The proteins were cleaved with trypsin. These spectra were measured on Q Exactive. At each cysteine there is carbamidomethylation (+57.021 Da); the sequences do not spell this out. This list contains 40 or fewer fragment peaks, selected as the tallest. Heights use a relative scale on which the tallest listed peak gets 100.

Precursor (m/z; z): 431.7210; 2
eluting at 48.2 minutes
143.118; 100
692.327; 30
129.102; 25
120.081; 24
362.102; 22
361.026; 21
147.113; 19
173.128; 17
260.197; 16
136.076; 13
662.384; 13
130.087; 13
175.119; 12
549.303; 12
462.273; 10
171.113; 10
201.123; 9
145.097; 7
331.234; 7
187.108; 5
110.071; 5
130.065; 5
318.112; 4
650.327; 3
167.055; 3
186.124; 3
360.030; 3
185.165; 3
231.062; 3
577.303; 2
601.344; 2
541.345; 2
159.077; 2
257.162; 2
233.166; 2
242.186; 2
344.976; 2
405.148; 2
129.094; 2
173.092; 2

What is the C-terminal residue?
Lysine (K).

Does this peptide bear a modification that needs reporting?
No, none to report.

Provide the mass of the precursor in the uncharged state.
It is 861.427 Da, since (m/z − 1.00728) × 2 gives that value.

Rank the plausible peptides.
GIDDMALK (high)

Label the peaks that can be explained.
| m/z | ion |
|---|---|
| 147.11 | y1+ |
| 260.20 | y2+ |
| 331.23 | y3+ |
| 462.27 | y4+ |
| 577.30 | y5+ |
| 692.33 | y6+ |
| 171.11 | b2+ |
| 129.10 | y1-H2O+ |
| 130.09 | y1-NH3+ |
| 242.19 | y2-H2O+ |
| 143.12 | a2+ |
| 231.06 | internal DD |
| 318.11 | internal DMA |
| 362.10 | internal DDM |

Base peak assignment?
The identity of the m/z 143.118 peak is a2+: the first 2 residues (GI), charge 1+, minus CO.

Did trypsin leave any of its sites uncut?
None.

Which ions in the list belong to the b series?
b2.